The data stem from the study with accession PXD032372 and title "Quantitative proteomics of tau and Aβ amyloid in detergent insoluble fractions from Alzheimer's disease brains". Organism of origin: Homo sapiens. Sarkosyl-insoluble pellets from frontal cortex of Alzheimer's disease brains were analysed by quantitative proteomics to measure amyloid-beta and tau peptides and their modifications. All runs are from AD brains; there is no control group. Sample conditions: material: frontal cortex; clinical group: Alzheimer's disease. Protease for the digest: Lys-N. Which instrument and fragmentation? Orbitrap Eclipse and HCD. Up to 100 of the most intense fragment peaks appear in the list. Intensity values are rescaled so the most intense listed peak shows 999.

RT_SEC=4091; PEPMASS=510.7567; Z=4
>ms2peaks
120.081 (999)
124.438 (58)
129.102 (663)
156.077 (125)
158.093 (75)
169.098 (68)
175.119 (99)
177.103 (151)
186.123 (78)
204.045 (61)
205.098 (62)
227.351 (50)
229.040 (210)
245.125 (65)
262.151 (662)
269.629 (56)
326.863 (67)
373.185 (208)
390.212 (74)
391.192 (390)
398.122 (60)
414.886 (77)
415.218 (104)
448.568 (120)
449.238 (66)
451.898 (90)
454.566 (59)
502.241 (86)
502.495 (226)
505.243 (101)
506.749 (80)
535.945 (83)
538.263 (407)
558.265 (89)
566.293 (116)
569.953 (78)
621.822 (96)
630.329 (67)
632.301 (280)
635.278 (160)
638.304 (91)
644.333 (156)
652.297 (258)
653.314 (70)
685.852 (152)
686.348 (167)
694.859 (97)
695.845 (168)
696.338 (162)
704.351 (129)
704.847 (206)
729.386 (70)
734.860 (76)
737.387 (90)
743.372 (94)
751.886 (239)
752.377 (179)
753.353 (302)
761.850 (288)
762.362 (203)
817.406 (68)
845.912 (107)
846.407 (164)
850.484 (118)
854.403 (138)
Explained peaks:
Imm-F	120.081
y1-NH3	158.093
b2-NH3	169.098
y1	175.119
internal GF-CO	177.103
b2	186.123
internal GF	205.098
y2-NH3	245.125
y2	262.151
y4++	269.629
b4-NH3	373.185
b4	390.212
y3	391.192
y4	538.263
y14+++	569.953
y5-NH3	635.278
b11++	644.333
y5	652.297
b12-H2O++	685.852
b12-NH3++	686.348
b12++	694.859
y11++	704.351
y11++ M+1	704.847
b13-NH3++	743.372
b13++	751.886
y6	753.353
y12++	761.850
y13-NH3++	817.406
y14-NH3++	845.912
y14-NH3++ M+1	846.407
y14++	854.403
Sequence: KGFGKDGFRFFTNFESR
Probability correct: 99%
Calculated monoisotopic mass: 2039.0013 Da
Error: -1.8 ppm
Bond coverage: 11 of 16
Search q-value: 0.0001
From protein: Pyridoxine-5'-phosphate oxidase (PNPO, Q9NVS9)
Residues: 100-116
Taxon: Homo sapiens
Measured neutral mass: 2038.998 Da
Stretches of unproven order: K1-G2, G7-F11